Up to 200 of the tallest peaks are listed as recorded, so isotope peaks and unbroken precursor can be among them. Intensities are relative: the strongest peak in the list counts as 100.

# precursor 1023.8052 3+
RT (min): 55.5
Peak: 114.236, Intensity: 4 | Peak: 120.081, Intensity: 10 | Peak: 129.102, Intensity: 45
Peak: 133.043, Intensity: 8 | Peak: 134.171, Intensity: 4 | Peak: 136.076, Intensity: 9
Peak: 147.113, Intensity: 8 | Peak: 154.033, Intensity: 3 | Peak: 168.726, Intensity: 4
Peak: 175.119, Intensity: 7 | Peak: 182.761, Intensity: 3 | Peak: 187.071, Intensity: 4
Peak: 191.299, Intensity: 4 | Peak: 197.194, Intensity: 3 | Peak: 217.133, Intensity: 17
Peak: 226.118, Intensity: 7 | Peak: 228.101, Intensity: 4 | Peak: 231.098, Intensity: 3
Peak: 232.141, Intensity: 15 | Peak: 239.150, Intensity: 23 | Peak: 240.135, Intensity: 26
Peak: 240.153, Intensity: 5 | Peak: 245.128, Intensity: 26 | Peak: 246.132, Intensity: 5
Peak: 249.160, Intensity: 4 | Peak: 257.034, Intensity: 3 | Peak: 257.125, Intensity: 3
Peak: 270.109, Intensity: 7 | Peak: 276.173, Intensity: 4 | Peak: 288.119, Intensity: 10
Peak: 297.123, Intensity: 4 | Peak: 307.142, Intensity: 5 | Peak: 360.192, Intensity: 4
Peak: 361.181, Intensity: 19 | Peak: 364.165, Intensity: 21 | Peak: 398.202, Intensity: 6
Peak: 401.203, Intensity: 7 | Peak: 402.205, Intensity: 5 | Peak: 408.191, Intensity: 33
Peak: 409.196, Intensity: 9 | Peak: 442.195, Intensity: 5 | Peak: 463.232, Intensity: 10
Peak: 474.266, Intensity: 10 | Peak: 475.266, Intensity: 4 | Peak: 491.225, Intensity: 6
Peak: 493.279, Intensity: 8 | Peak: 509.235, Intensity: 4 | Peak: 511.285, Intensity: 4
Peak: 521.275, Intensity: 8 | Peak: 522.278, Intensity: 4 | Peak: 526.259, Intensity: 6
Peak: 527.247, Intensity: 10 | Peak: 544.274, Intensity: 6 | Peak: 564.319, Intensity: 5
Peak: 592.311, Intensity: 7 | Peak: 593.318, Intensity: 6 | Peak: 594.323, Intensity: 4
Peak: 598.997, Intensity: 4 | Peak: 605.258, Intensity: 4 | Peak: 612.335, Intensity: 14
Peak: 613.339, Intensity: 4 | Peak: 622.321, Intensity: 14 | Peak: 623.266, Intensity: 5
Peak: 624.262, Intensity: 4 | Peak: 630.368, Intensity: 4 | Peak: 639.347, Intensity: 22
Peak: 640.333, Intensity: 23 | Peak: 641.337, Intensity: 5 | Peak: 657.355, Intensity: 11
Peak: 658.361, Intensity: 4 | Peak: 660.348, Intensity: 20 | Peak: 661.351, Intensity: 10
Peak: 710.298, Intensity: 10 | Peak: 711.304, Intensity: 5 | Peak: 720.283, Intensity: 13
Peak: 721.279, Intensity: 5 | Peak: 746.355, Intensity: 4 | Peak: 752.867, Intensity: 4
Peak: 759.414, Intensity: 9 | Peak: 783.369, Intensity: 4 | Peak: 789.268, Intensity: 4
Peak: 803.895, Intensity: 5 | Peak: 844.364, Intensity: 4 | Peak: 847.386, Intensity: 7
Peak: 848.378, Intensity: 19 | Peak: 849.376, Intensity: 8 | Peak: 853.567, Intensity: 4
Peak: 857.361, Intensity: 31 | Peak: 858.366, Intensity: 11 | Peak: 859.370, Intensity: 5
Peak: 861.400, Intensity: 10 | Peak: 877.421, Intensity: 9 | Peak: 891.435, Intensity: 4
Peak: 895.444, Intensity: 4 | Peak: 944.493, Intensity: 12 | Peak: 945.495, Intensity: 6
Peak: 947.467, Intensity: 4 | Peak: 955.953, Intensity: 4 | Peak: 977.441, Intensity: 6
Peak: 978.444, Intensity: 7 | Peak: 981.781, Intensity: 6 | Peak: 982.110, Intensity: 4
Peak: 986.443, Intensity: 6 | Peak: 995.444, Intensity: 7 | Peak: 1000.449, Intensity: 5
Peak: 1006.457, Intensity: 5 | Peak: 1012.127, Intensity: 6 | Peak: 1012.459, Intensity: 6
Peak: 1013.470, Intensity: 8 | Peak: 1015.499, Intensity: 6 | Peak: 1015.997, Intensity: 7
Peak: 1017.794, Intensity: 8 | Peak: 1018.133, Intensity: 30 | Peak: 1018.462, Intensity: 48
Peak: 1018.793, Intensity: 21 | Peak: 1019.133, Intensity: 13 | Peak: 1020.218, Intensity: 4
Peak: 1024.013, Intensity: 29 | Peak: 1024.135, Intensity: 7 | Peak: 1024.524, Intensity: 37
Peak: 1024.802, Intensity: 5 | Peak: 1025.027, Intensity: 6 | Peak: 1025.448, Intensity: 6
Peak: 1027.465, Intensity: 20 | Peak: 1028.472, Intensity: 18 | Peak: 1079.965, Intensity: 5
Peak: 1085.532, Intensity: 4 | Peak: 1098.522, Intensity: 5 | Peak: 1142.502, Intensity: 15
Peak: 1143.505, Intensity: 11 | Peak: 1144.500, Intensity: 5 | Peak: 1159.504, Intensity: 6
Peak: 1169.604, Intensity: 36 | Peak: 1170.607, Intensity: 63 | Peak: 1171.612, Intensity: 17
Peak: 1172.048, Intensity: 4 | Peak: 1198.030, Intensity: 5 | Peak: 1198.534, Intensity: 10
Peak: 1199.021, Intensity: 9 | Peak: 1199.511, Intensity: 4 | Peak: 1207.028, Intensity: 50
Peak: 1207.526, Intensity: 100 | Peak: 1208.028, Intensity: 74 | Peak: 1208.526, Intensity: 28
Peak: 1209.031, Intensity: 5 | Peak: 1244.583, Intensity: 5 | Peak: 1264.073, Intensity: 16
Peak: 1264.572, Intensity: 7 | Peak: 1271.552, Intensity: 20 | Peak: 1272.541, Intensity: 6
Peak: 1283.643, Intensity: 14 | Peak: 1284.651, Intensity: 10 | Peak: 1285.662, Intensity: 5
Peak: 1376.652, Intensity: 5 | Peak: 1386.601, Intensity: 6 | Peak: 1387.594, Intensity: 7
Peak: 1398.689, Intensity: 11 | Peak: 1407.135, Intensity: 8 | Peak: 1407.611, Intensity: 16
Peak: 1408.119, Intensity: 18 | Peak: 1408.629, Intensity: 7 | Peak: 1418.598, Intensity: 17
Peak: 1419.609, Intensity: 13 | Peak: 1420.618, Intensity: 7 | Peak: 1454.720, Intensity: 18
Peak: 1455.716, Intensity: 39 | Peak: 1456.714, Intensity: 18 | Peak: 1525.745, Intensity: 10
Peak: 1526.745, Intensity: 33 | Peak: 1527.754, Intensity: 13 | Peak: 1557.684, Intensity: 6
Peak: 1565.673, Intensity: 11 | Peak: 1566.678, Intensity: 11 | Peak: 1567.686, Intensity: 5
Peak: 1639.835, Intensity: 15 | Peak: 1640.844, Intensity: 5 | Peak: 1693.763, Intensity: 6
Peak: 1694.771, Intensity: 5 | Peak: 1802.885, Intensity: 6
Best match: QKGTEIPGTGEYDKFFEDGIFSC[Carbamidomethyl]VGC[Carbamidomethyl]K [very high]
Mods: carbamidomethylation on C23 and carbamidomethylation on C26 | Chemical formula: C135H201N33O45S2 | Share of listed intensity explained: 48% | Cleavages seen: 17 of 26 | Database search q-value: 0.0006 | Observed mass: 3068.394 Da | Order not fixed by the main ion series: Q1-K2, G3-E5, P7-E11, Y12-D13, G19-I20
Annotated peaks:
- 1207.526: y21++ isotope
- 1208.028: y21++ 2nd isotope
- 1207.028: y21++
- 1018.462: precursor-NH3+++ isotope
- 129.102: y1-H2O
- 857.361: y7
- 1018.133: precursor-NH3+++
- 1208.526: y21++ 3rd isotope
- 240.135: b2-NH3
- 239.150: b2-H2O
- 640.333: b6-NH3
- 639.347: b6-H2O
- 1018.793: precursor-NH3+++ 2nd isotope
- 364.165: y3
- 1271.552: y11
- 1027.465: y9
- 1028.472: y9 isotope
- 1418.598: y12
- 1142.502: y10
- 1419.609: y12 isotope
- 1019.133: precursor-NH3+++ 3rd isotope
- 1143.505: y10 isotope
- 858.366: y7 isotope
- 657.355: b6
- 1566.678: y13 isotope
- 1565.673: y13
- 1198.534: y21-NH3++
- 710.298: y6
- 288.119: int GTE
- 527.247: b5-NH3
- 463.232: y4
- 120.081: b2-H2O++
- 136.076: imm Y
- 133.043: imm C(cam)
- 1017.794: precursor-H2O+++
- 1013.470: b18-NH3++
- 1407.135: y25++
- 147.113: y1
- 270.109: int GTE-H2O
- 847.386: y14++
- 1420.618: y12 2nd isotope
- 401.203: int GTEI
- 544.274: b5
- 977.441: y16-H2O++
- 986.443: y16++
- 526.259: b5-H2O
- 398.202: b4-NH3
- 1693.763: y14
- 1244.583: b12-NH3
- 859.370: y7 2nd isotope
- 1567.686: y13 2nd isotope
- 240.153: b2-H2O isotope
- 711.304: y6 isotope
- 1694.771: y14 isotope
- 623.266: y5
- 641.337: b6-NH3 isotope
- 1198.030: y21-H2O++
- 307.142: y2
- 1376.652: b13
- 1144.500: y10 2nd isotope
- 1098.522: b11
- 442.195: int PGTGE
- 895.444: b9-NH3
- 955.953: b17-NH3++
- 1172.048: b21-NH3++
- 891.435: b16-NH3++
- 605.258: int PGTGEY
- 752.867: b14++
- 658.361: b6 isotope

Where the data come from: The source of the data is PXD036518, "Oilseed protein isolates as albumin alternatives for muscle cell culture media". Recorded for this sample: organism: Brassica napus; material: rapeseed protein isolate; extract: alkaline extraction, acid precipitation, soluble at pH 7.2, ultrafiltration 3 kDa. Digest: trypsin. Measured on Orbitrap Exploris 480 (HCD).